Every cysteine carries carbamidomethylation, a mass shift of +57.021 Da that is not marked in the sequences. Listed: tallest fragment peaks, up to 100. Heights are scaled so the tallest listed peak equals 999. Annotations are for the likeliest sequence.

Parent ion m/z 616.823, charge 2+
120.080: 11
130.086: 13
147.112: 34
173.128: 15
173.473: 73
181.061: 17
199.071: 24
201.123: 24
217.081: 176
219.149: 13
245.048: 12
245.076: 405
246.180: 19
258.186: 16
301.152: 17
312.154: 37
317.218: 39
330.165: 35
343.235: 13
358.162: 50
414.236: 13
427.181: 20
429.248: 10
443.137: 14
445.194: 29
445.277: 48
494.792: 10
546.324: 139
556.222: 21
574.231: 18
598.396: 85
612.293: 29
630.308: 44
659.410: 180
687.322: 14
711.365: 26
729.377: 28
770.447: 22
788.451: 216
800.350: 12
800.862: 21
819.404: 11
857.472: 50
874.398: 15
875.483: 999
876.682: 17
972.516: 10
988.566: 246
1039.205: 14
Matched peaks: y8+ = 875.483 | b2+ = 245.076 | y9+ = 988.566 | y7+ = 788.451 | y6+ = 659.410 | a2+ = 217.081 | y5+ = 546.324 | y8-H2O+ = 857.472 | b3+ = 358.162 | y4+ = 445.277 | y3+ = 317.218 | a3+ = 330.165 | y1+ = 147.112 | b4+ = 445.194 | internal IS = 201.123 | y7-H2O+ = 770.447 | b5-H2O+ = 556.222 | b4-H2O+ = 427.181 | y2+ = 246.180 | b5+ = 574.231 | internal TQA = 301.152 | internal IS-CO = 173.128 | b6+ = 687.322 | internal LTQA = 414.236 | y1-NH3+ = 130.086 | y9++ = 494.792
Hits:
* DEISELTQAVK - 99%
Formula: C52H89N13O21
Monoisotopic mass: 1231.6296 Da
Order not shown by the fragments: D1-E2

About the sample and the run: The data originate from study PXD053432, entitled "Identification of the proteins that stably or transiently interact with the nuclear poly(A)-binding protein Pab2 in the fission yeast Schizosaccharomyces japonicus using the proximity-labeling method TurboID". Species of origin: Schizosaccharomyces japonicus. The protein sample was treated with trypsin for digestion. The spectra come from Orbitrap Fusion, and fragmentation was by HCD.